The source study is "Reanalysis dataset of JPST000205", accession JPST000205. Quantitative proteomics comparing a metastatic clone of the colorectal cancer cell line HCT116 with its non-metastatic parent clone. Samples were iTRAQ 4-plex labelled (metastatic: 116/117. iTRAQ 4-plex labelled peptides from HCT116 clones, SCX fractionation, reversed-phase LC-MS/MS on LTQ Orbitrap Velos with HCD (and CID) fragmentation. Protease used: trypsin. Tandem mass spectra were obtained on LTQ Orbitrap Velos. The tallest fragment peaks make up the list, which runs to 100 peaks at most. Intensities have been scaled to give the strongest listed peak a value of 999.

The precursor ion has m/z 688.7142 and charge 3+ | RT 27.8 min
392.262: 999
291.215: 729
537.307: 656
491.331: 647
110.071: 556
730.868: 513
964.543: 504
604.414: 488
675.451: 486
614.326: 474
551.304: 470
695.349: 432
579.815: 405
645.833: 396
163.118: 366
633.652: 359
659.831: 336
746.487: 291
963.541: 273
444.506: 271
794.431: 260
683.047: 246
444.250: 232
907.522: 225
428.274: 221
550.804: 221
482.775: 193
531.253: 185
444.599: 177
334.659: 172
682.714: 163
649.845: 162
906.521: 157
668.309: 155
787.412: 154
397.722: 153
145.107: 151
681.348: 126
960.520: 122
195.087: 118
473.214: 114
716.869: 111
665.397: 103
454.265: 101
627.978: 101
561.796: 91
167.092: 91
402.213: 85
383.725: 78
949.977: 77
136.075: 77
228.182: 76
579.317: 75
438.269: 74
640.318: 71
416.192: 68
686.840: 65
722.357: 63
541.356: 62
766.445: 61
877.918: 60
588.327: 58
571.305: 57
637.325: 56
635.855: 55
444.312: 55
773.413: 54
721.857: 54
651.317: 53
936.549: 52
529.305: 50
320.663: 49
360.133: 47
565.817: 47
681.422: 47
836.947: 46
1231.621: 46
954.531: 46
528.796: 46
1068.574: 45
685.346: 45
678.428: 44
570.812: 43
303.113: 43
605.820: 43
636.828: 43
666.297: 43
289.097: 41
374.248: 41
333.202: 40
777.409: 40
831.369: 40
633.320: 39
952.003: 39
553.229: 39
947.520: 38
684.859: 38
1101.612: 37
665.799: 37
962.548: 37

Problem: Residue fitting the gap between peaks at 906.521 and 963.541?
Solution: A difference of 57.020 is observed; it matches glycine (G), residue mass 57.021.

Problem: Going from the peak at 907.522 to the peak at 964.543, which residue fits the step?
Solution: Delta = 57.021; match: glycine (G) (residue mass 57.021).

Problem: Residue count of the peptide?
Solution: A total of 16 residues.

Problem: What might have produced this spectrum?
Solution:
* (itraq4)-HRVQELGHGC(cam)AALVTK(itraq4): 99%

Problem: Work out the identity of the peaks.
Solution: 291.215 (y1) | 392.262 (y2) | 491.331 (y3) | 604.414 (y4) | 675.451 (y5) | 746.487 (y6) | 906.521 (y7) | 963.541 (y8) | 550.804 (y9++) | 579.317 (y10++) | 635.855 (y11++) | 438.269 (b2) | 665.397 (b4) | 333.202 (b4++) | 794.431 (b5) | 397.722 (b5++) | 907.522 (b6) | 454.265 (b6++) | 964.543 (b7) | 482.775 (b7++) | 1101.612 (b8) | 551.304 (b8++) | 579.815 (b9++) | 659.831 (b10++) | 695.349 (b11++) | 730.868 (b12++) | 787.412 (b13++) | 836.947 (b14++) | 374.248 (y2-H2O) | 777.409 (b5-NH3) | 947.520 (b7-NH3) | 570.812 (b9-H2O++) | 571.305 (b9-NH3++) | 651.317 (b10-NH3++) | 686.840 (b11-NH3++) | 721.857 (b12-H2O++) | 722.357 (b12-NH3++) | 766.445 (a5) | 936.549 (a7) | 682.714 (p-H2O+++) | 683.047 (p-NH3+++) | 167.092 (GH-CO internal) | 195.087 (GH internal) | 289.097 (GC(cam)A internal) | 303.113 (C(cam)AA internal) | 360.133 (GC(cam)AA internal) | 110.071 (immonium H) | 145.107 (whole tag)

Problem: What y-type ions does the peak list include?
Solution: y1, y2, y3, y4, y5, y6, y7, y8, y9, y10 and y11.

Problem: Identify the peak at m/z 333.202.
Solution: m/z 333.202 is due to b4++, that is, the first 4 residues (HRVQ), charge 2+.